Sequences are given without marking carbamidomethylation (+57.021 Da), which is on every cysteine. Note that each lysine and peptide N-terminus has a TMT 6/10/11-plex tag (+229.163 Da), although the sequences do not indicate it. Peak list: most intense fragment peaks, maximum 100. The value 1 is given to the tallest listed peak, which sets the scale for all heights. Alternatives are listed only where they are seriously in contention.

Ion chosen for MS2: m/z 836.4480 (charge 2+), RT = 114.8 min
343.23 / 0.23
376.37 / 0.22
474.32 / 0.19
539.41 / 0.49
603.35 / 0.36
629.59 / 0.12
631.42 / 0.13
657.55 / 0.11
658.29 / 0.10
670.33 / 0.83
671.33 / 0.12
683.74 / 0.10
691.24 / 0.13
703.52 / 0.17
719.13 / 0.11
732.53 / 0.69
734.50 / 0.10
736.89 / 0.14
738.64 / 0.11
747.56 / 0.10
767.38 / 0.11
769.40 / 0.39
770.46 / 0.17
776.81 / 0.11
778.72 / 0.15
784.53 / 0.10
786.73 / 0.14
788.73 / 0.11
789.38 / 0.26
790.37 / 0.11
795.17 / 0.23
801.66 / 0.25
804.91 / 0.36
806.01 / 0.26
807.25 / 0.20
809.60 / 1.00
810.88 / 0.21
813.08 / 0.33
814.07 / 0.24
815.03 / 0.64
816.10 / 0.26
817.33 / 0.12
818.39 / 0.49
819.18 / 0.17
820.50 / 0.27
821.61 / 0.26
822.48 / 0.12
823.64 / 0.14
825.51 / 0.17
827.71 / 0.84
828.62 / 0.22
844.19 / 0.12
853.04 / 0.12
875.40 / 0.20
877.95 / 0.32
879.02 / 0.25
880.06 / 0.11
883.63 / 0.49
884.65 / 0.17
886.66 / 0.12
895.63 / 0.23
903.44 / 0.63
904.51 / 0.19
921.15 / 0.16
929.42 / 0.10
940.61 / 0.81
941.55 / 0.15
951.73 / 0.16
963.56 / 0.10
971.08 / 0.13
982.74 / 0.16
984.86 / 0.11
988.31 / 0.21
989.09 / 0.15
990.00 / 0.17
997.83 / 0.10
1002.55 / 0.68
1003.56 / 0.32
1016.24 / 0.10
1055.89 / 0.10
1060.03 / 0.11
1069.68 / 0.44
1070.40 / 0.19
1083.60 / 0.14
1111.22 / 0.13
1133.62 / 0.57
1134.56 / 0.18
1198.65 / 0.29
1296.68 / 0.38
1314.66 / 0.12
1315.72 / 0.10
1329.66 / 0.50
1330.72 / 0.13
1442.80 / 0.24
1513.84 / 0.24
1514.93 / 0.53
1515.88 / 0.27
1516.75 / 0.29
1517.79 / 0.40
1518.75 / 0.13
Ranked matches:
* LMEEGNVMYK	confident
Error: +2.2 ppm
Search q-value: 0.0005
Neutral mass: 1670.881 Da
Assigned peaks:
m/z 376.37: y1 +K
m/z 539.41: y2 +Y
m/z 670.33: y3 +M
m/z 769.40: y4 +V
m/z 883.63: y5 +N
m/z 940.61: y6 +G
m/z 1069.68: y7 +E
m/z 1198.65: y8 +E
m/z 1329.66: y9 +M
m/z 343.23: b1 +L
m/z 474.32: b2 +M
m/z 603.35: b3 +E
m/z 732.53: b4 +E
m/z 789.38: b5 +G
m/z 903.44: b6 +N
m/z 1002.55: b7 +V
m/z 1133.62: b8 +M
m/z 1296.68: b9 +Y
m/z 827.71: precursor-H2O²⁺
m/z 671.33: y3 M+1
m/z 770.46: y4 M+1
m/z 790.37: b5 M+1
m/z 884.65: y5 M+1
m/z 904.51: b6 M+1
m/z 941.55: y6 M+1
m/z 1003.56: b7 M+1
m/z 1134.56: b8 M+1
m/z 1330.72: y9 M+1

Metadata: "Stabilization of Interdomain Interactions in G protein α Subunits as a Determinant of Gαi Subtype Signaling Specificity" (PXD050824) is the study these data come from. Material from Homo sapiens was analysed. Proteins were cut into peptides with trypsin. Spectra were recorded on Orbitrap Fusion using CID fragmentation. The fragment scans are low resolution (about ±0.5 m/z).